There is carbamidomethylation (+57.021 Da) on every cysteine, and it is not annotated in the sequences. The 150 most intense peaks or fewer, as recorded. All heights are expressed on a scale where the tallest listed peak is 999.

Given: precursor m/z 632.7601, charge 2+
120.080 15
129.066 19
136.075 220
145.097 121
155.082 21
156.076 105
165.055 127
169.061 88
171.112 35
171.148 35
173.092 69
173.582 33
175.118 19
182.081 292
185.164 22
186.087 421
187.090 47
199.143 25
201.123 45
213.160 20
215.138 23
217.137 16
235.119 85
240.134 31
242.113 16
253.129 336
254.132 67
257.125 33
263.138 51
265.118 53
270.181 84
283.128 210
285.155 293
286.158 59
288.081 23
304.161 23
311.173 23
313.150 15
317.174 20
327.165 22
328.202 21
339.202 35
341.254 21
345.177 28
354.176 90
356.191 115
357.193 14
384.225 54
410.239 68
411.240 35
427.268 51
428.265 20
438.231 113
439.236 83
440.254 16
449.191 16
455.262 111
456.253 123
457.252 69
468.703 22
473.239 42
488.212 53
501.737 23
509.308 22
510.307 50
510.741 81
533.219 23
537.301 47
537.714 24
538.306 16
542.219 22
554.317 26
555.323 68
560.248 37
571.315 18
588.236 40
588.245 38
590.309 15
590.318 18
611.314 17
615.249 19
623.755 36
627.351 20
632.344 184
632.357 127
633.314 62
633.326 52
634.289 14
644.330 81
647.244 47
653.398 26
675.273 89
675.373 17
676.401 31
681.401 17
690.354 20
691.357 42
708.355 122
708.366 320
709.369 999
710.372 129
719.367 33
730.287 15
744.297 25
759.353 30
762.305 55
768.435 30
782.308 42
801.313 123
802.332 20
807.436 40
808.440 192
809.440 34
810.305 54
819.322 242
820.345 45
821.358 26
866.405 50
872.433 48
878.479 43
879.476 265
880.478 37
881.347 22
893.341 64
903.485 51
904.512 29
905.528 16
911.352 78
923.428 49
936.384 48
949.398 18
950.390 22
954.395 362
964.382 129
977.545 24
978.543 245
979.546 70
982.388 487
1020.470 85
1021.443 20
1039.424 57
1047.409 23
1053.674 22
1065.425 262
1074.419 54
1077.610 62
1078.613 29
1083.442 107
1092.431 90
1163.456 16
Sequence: TAYDHSSGYTY, very high, 99%
Mods: none
Molecular formula: C56H73N13O21
Calculated mass: 1263.5044 Da
Mass error: +1.0 ppm
Share of listed intensity explained: 29%
Bonds covered: 8 of 10
Neutral mass: 1263.506 Da
Termini: one end was not made by the enzyme
Residues whose order the peaks leave open: Y3-H5
Fragment assignments: Imm-Y at 136.075, a2 at 145.097, b2-H2O at 155.082, b2 at 173.092, y1 at 182.081, y2-H2O at 265.118, y2 at 283.128, b10-H2O²⁺ at 533.219, y9-H2O²⁺ at 537.714, b10²⁺ at 542.219, a5 at 560.248, b5 at 588.245, p-H2O²⁺ at 623.755, b6 at 675.273, b7-H2O at 744.297, b7 at 762.305, b8-H2O at 801.313, b8 at 819.322, y8-H2O at 911.352, a9 at 954.395, b9-H2O at 964.382, b9 at 982.388, b10-H2O at 1065.425, y9-H2O at 1074.419, b10 at 1083.442, y9 at 1092.431, y10 at 1163.456

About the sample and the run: Material from Schaalia odontolytica was analysed. Sample conditions: material: cell wall; medium: brain heart infusion (BHI) broth; time: 24 h growth; extract: mutanolysin-released cell wall proteins. The proteins had been digested by trypsin. Source instrument: Orbitrap Fusion.